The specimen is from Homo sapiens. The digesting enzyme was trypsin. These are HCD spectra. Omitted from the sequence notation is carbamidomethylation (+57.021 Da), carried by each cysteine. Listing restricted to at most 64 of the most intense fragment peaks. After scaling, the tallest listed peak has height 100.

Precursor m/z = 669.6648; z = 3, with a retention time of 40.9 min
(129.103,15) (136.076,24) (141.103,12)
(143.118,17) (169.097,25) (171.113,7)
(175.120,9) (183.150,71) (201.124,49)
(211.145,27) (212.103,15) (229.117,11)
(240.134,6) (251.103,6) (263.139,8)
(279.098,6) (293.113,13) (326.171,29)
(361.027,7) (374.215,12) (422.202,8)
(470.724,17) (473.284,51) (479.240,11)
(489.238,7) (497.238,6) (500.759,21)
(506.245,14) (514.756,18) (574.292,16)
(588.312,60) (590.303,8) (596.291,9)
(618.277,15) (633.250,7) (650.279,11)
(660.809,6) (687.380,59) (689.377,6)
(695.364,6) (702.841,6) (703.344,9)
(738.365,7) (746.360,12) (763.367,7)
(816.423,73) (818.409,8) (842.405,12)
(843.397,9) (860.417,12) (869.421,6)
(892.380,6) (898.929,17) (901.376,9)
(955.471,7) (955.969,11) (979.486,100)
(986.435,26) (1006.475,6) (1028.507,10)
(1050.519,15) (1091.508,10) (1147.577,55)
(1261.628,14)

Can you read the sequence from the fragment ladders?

The precursor at m/z 669.6648 with charge 3+ has a neutral mass of 2005.973 Da.

y series, read from the C-terminus, beginning at water plus a proton (19.018):
y1 175.120: +156.102 = R
y3 374.215: +199.095 = a gap that fits A + Q (order open)
y4 473.284: +99.069 = V
y5 588.312: +115.028 = D
y6 687.380: +99.068 = V
y7 816.423: +129.043 = E
y8 979.486: +163.063 = Y
y9 1050.519: +71.033 = A
y10 1147.577: +97.058 = P
y11 1261.628: +114.051 = N
Remainder from the last y ion to MH+: 745.35 = unidentified residues

b fragments, read from the N-terminus, starting with one proton (1.007):
b2 211.145: +210.138 = a gap that fits L/I + P (order open)
b3 326.171: +115.026 = D
b4 489.238: +163.067 = Y
b5 618.277: +129.039 = E
b7 860.417: +242.140 = a gap that fits E + L/I, or K + N (order open)
b9 1028.507: +168.090 = a gap that fits A + P (order open)

b 618.277 plus y 1261.628 differs from the neutral mass plus two protons by 128.08 = K

These steps get as far as <gap 210.138>DYEKNPAYEVDV<gap 199.095>R, leaving the gaps open.

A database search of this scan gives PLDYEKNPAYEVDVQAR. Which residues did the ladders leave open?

PL accounts for the 210.138 gap (calc. 210.137).
QA accounts for the 199.095 gap (calc. 199.096).
Peptide mass: 2005.975 Da (calculated).

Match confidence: 99%
Fragment ions:
136.076,Imm-Y
141.103,int. PA-CO
169.097,int. PA
175.120,y1
183.150,a2
201.124,int. LD-CO
211.145,b2
212.103,int. NP
229.117,int. LD
251.103,int. DY-CO
279.098,int. DY
293.113,int. YE
326.171,b3
374.215,y3
422.202,b7-NH3²⁺
470.724,b8-NH3²⁺
473.284,y4
479.240,b8²⁺
489.238,b4
506.245,b9-NH3²⁺
514.756,b9²⁺
574.292,y10²⁺
588.312,y5
596.291,b10²⁺
618.277,b5
660.809,b11²⁺
687.380,y6
695.364,y12²⁺
816.423,y7
842.405,b7-H2O
843.397,b7-NH3
860.417,b7
898.929,y15²⁺
955.471,y16²⁺
955.969,y16²⁺ iso1
979.486,y8
1028.507,b9
1050.519,y9
1147.577,y10
1261.628,y11